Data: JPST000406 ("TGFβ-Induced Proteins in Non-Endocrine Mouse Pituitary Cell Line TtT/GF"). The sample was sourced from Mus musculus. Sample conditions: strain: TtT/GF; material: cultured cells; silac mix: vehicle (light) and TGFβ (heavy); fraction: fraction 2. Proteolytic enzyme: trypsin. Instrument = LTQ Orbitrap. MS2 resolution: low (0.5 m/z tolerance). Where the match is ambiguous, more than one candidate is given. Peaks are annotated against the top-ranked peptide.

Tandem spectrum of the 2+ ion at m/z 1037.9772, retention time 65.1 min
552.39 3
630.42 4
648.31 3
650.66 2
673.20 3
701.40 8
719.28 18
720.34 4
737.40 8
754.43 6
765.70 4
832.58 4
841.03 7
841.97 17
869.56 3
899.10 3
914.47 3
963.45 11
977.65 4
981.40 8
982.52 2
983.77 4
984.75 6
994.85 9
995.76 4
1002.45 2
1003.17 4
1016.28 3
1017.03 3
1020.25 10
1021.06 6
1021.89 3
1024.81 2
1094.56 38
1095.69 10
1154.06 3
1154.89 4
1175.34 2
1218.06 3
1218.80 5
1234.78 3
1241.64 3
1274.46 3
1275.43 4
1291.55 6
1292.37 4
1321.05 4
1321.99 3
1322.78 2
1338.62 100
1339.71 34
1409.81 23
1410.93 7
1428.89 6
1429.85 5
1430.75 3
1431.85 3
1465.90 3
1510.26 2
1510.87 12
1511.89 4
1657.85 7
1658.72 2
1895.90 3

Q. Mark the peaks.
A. 552.39 = y(4), 754.43 = y(6) +SD, 869.56 = y(7) +D, 1094.56 = y(9) +PQ, 1241.64 = y(10) +F, 1338.62 = y(11) +P, 1409.81 = y(12) +A, 1510.87 = y(13) +T, 1657.85 = y(14) +F, 914.47 = y(16)^2 +GL, 994.85 = y(17)^2 +C[Carbamidomethyl], 981.40 = b(9), 648.31 = b(6)-H2O, 719.28 = b(7)-H2O, 963.45 = b(9)-H2O, 982.52 = b(9) iso1, 1095.69 = y(9) iso1, 1339.71 = y(11) iso1, 1410.93 = y(12) iso1, 1511.89 = y(13) iso1, 1658.72 = y(14) iso1

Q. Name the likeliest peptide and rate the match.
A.
1. SC[Carbamidomethyl]GLFTAPFPQDSDELER[Label:13C(6)] - 0.99

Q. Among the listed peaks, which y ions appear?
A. y4, y6, y7, y9, y10, y11, y12, y13, y14, y16 and y17.

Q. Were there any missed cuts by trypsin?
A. The peptide contains none.

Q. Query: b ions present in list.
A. b9.